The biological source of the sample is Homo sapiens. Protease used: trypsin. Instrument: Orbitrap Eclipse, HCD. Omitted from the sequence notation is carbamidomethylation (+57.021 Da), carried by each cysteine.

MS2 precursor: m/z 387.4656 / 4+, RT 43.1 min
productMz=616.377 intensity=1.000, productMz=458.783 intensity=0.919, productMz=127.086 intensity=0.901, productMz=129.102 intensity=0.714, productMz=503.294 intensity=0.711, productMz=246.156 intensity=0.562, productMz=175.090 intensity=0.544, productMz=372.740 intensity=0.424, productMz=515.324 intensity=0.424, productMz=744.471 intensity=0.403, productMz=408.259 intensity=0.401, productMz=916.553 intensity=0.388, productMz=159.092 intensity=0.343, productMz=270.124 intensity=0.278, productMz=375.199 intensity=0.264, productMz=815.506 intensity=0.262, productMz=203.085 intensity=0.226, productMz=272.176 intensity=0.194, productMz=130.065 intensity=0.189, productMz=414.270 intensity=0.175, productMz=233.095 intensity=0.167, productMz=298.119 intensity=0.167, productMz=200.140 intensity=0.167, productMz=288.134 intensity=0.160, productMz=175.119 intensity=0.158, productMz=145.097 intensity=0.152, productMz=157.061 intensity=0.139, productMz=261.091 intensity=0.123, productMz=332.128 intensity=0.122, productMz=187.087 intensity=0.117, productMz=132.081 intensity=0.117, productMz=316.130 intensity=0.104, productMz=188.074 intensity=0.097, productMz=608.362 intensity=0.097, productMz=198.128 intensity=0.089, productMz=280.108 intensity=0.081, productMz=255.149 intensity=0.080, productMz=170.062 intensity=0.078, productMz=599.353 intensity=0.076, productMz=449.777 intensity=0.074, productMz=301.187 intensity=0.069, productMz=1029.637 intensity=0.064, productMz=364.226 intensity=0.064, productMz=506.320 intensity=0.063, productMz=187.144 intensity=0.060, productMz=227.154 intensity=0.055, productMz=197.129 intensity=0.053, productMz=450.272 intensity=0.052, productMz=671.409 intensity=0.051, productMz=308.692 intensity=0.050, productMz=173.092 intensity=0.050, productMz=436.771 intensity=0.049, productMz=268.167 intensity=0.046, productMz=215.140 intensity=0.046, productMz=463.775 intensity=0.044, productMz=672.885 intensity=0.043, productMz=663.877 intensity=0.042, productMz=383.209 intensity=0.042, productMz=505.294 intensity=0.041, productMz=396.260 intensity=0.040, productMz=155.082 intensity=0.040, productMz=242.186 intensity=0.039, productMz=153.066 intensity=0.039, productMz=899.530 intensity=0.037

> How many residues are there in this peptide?
Its length is 13 residues.

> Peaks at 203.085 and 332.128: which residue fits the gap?
Observed difference: 129.043. Matching residue: glutamate (E). Residue mass: 129.043.

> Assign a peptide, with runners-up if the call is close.
1. AMEWITAKLKEAR | high, 99%

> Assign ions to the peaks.
y5 (616.377), y8^2 (458.783), y4 (503.294), y2 (246.156), a2 (175.090), y6^2 (372.740), y9^2 (515.324), y6 (744.471), y7^2 (408.259), y8 (916.553), immonium W (159.092), y3 (375.199), y7 (815.506), b2 (203.085), ITAK internal (414.270), ME-CO internal (233.095), EW-H2O internal (298.119), AK internal (200.140), EW-CO internal (288.134), y1 (175.119), TA-CO internal (145.097), ME internal (261.091), b3 (332.128), EW internal (316.130), y10^2 (608.362), y5-NH3 (599.353), y8-H2O^2 (449.777), TAK internal (301.187), y9 (1029.637), y6-NH3^2 (364.226), y9-H2O^2 (506.320), IT-CO internal (187.144), IT-H2O internal (197.129), y8-NH3^2 (450.272), y5^2 (308.692), TA internal (173.092), IT internal (215.140), y11^2 (672.885), y11-H2O^2 (663.877), precursor-NH3^4 (383.209), TA-H2O internal (155.082), KL internal (242.186), y8-NH3 (899.530)